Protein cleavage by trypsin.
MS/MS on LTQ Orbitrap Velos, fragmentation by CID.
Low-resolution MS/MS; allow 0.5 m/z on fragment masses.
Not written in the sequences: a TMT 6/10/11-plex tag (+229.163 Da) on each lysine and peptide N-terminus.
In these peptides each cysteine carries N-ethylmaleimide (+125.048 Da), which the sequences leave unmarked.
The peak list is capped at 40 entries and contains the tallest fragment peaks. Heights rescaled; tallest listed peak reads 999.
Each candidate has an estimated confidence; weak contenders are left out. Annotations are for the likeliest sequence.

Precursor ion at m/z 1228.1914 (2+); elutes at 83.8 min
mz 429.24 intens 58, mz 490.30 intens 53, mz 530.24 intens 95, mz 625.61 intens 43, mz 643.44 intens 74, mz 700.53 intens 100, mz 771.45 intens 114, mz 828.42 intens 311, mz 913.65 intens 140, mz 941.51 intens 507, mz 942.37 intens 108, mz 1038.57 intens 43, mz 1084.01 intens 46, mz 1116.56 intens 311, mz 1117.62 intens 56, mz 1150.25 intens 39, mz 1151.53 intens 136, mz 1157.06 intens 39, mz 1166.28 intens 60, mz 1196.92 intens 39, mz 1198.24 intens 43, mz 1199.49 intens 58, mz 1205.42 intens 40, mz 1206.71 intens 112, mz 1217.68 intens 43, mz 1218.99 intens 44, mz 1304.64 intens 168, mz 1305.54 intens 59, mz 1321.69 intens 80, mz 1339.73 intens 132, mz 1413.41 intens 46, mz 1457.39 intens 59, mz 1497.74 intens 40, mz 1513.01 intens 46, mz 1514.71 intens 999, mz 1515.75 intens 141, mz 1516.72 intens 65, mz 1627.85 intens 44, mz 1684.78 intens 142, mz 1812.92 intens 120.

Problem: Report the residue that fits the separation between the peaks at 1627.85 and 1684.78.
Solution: Taking the difference yields 56.93, in agreement with glycine (G), residue mass 57.02.

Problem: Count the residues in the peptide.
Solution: The peptide is 19 residues long.

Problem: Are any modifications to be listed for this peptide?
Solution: No reportable modification.

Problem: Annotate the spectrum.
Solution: {"429.24": "b_2", "490.30": "y_2", "530.24": "b_3", "643.44": "b_4", "700.53": "y_10-H2O(2+) or b_5", "771.45": "b_6", "828.42": "b_7", "913.65": "a_8", "941.51": "b_8", "942.37": "b_8 isotope", "1038.57": "b_9", "1116.56": "y_7", "1117.62": "y_7 isotope", "1151.53": "b_10", "1199.49": "y_8-H2O", "1217.68": "y_8", "1218.99": "precursor-H2O(2+)", "1304.64": "y_9", "1305.54": "y_9 isotope", "1321.69": "b_12-H2O", "1339.73": "b_12", "1497.74": "y_11-NH3", "1514.71": "y_11", "1515.75": "y_11 isotope", "1627.85": "y_12", "1684.78": "y_13", "1812.92": "y_15"}

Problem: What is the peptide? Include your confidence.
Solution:
1. QATLGAGLPISTPCTTVNK	confident

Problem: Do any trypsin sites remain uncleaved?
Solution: No, none.

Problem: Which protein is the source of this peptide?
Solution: Acetyl-CoA acetyltransferase, mitochondrial (Acat1, Q8QZT1), residues 103 to 121.

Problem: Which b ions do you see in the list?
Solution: b2, b3, b4, b6, b7, b8, b9, b10 and b12.